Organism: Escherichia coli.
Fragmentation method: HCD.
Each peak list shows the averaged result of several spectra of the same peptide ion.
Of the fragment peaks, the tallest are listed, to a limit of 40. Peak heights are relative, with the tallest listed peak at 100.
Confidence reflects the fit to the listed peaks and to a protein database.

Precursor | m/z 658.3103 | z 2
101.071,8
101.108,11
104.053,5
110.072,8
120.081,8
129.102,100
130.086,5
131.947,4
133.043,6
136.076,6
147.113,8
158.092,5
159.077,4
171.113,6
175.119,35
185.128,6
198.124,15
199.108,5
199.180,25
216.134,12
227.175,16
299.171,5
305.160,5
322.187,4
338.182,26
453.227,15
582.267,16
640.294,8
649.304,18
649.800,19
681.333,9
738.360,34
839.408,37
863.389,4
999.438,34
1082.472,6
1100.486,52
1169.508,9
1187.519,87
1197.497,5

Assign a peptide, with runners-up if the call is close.
KSTC(+57.02)TGVEMFR, high, 99%

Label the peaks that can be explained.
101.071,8 ?
101.108,11 a1
104.053,5 Imm-M
110.072,8 ?
120.081,8 Imm-F
129.102,100 ?
130.086,5 ?
131.947,4 ?
133.043,6 Imm-C(cam)
136.076,6 ?
147.113,8 ?
158.092,5 y1-NH3
159.077,4 internal TG
171.113,6 ?
175.119,35 y1
185.128,6 ?
198.124,15 b2-H2O
199.108,5 b2-NH3
199.180,25 ?
216.134,12 b2
227.175,16 ?
299.171,5 b3-H2O
305.160,5 y2-NH3
322.187,4 y2
338.182,26 ?
453.227,15 y3
582.267,16 y4
640.294,8 ?
649.304,18 parent-H2O++
649.800,19 parent-NH3++
681.333,9 y5
738.360,34 y6
839.408,37 y7
863.389,4 b8
999.438,34 y8
1082.472,6 y9-H2O
1100.486,52 y9
1169.508,9 y10-H2O
1187.519,87 y10
1197.497,5 ?

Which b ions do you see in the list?
b2 and b8.

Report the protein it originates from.
Elongation factor Tu 2 (tufB, P0CE48), residues 253 to 263 (other genes whose proteins hold it: 1).